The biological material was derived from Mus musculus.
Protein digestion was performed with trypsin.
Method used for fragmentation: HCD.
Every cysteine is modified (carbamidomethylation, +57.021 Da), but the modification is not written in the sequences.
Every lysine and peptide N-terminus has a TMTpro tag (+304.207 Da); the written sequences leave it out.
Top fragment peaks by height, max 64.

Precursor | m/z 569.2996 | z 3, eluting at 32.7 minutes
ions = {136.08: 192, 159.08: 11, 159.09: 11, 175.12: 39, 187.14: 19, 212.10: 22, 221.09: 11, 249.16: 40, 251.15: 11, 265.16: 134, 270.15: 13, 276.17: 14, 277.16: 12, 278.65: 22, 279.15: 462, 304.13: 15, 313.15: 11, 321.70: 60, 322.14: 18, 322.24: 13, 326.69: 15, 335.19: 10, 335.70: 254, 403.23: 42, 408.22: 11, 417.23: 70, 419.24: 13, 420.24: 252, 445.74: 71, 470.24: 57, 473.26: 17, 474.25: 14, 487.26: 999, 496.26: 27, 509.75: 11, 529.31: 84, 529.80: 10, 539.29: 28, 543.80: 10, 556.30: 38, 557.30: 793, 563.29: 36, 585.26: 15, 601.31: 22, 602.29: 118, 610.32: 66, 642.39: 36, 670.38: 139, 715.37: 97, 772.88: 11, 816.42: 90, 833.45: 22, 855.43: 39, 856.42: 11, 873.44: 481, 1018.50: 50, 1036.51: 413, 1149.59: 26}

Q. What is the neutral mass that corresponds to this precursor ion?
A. Neutral mass = 3 × (m/z − 1.00728) = 1704.877 Da.

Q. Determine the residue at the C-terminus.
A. Arginine, i.e. R.

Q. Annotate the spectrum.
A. 175.12 -> y1+ +R, 276.17 -> y2+ +T, 487.26 -> y4+ +PN, 602.29 -> y5+ +D, 715.37 -> y6+ +L, 816.42 -> y7+ +T, 873.44 -> y8+ +G, 1036.51 -> y9+ +Y, 1149.59 -> y10+ +L, 420.24 -> b1+ +D, 557.30 -> b2+ +H, 279.15 -> b2++, 670.38 -> b3+ +L, 335.70 -> b3++, 833.45 -> b4+ +Y, 417.23 -> b4++, 445.74 -> b5++ +G, 496.26 -> b6++ +T, 610.32 -> b8++ +LD, 470.24 -> y4-NH3+, 585.26 -> y5-NH3+, 855.43 -> y8-H2O+, 856.42 -> y8-NH3+, 1018.50 -> y9-H2O+, 509.75 -> y9-H2O++, 539.29 -> b2-H2O+, 270.15 -> b2-H2O++, 326.69 -> b3-H2O++, 408.22 -> b4-H2O++, 543.80 -> b7-H2O++, 601.31 -> b8-H2O++, 529.31 -> a2+, 642.39 -> a3+, 563.29 -> parent-H2O+++, 159.08 -> int GT, 212.10 -> int PN, 221.09 -> int YG, 249.16 -> int LY-CO, 251.15 -> int HL, 277.16 -> int LY, 304.13 -> int YGT-H2O, 313.15 -> int PNT, 322.14 -> int YGT, 136.08 -> imm(Y)

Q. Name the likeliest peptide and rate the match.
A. DHLYGTLDPNTR
Posterior probability: 0.99

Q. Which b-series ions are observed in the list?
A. b1, b2, b3, b4, b5, b6 and b8.

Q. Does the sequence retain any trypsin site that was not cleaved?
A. None were missed.

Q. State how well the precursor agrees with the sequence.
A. That is an error of +0.8 ppm, since the calculated m/z is 569.2991.